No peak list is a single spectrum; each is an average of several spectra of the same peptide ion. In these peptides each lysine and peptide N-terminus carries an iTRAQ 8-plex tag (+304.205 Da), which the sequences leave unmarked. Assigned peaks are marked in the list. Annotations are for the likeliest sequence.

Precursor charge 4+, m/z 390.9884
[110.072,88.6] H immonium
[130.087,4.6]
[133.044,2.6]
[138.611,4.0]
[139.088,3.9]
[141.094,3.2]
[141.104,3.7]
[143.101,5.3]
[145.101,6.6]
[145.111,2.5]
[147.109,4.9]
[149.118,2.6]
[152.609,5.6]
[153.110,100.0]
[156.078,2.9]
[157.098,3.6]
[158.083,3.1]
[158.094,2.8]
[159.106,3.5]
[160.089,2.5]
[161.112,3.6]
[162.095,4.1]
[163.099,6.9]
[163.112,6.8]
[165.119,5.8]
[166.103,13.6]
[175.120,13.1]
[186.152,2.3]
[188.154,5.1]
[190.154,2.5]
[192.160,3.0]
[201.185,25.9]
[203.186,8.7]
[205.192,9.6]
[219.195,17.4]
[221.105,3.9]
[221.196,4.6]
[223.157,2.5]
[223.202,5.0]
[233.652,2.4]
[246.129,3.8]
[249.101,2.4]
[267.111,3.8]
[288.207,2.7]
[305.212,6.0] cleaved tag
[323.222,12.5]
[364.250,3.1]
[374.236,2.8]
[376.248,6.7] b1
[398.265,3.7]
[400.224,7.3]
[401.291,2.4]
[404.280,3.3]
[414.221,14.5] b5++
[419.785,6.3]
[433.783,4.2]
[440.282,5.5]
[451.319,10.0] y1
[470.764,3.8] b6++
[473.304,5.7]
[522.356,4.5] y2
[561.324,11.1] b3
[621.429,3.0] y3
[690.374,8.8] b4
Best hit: AGQEHLVAK, probability 0.99
Modified residues: only the fixed ones
Cleavages seen: 7 of 8
Organism: Escherichia coli
Order taken from the database: G2-Q3

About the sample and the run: The sample comes from Escherichia coli. The data were collected using HCD fragmentation.